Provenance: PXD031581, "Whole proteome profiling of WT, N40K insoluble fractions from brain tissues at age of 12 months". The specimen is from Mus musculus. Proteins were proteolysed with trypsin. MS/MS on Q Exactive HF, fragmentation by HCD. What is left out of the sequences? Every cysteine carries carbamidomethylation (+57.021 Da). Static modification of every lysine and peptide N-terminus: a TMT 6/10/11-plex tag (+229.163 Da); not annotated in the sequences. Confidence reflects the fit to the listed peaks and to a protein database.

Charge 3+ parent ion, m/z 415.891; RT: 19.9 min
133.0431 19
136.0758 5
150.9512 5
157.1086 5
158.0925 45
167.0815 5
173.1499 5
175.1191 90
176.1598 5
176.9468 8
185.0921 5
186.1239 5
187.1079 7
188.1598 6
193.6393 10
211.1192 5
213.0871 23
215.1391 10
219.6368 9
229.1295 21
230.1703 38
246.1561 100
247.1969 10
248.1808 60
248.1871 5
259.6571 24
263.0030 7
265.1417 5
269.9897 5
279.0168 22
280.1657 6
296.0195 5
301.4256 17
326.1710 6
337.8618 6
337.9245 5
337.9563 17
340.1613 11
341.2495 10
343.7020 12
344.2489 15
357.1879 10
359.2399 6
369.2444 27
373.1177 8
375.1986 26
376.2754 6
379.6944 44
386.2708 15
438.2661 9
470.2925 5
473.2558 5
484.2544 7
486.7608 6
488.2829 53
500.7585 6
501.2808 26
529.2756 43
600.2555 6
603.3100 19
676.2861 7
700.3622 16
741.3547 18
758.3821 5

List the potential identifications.
RCPDLEAR
Match probability: 99%

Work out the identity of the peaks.
133.0431 Imm-C(cam), 157.1086 y1-18, 158.0925 y1-17, 175.1191 y1, 185.0921 internal PD-28, 193.6393 b1^2, 213.0871 internal PD, 229.1295 y2-17, 230.1703 intact tag, 246.1561 y2, 265.1417 b2-17^2, 326.1710 internal PDL, 357.1879 y3-18, 373.1177 internal CPD, 375.1986 y3, 379.6944 b4^2, 386.2708 b1, 488.2829 y4, 500.7585 b6^2, 529.2756 b2-17, 603.3100 y5, 700.3622 y6, 741.3547 b4-17, 758.3821 b4

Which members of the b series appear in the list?
b1, b4 and b6.